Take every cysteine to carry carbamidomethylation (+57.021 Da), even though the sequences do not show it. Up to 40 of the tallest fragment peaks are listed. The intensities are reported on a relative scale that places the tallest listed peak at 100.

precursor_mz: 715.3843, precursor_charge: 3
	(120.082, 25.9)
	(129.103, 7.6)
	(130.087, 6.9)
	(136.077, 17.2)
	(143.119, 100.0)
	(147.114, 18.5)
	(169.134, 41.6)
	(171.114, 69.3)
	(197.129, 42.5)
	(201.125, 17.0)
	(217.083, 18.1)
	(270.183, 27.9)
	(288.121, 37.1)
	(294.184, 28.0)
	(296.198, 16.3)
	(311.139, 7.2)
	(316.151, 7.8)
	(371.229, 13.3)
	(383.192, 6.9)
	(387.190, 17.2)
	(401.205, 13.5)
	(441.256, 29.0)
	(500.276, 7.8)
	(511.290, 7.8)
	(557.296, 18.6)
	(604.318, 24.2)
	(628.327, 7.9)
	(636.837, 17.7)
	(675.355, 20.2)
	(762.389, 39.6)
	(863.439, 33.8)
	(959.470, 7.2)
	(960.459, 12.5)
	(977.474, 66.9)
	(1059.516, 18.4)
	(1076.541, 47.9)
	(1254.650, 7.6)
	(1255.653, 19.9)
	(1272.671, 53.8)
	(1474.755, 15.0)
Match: GIVTDAITTPVVNTSAYFFK
Match confidence: 99%
Elemental formula: C100H154N22O30 | Monoisotopic mass: 2143.1201 Da | Precursor mass error: +5.1 ppm | Share of listed intensity explained: 99% | Bond coverage: 15 of 19 | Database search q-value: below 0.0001 | Observed mass: 2143.131 Da
What each peak is: 120.082 (Imm-F); 129.103 (y1-H2O); 130.087 (y1-NH3); 136.077 (Imm-Y); 143.119 (a2); 147.114 (y1); 169.134 (PV-CO internal); 171.114 (b2); 197.129 (PV internal); 201.125 (VT internal); 217.083 (TD internal); 270.183 (b3); 288.121 (TDA internal); 294.184 (y2); 296.198 (PVV internal); 311.139 (YF internal); 316.151 (VTD internal); 371.229 (b4); 387.190 (VTDA internal); 401.205 (TDAI internal); 441.256 (y3); 511.290 (PVVNT internal); 557.296 (b6); 604.318 (y4); 628.327 (y11-NH3(2+)); 636.837 (y11(2+)); 675.355 (y5); 762.389 (y6); 863.439 (y7); 959.470 (y8-H2O); 960.459 (y8-NH3); 977.474 (y8); 1059.516 (y9-NH3); 1076.541 (y9); 1254.650 (y11-H2O); 1255.653 (y11-NH3); 1272.671 (y11); 1474.755 (y13)

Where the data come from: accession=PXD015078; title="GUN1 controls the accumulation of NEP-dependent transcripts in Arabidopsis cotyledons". Biological source: Arabidopsis thaliana. The sample: strain: Col-0; genotype: wild type; material: seedlings (cotyledons); treatment: lincomycin; time: 6 days after sowing; extract: soluble protein fraction. The protein sample was treated with trypsin for digestion. Acquisition was done on Q Exactive.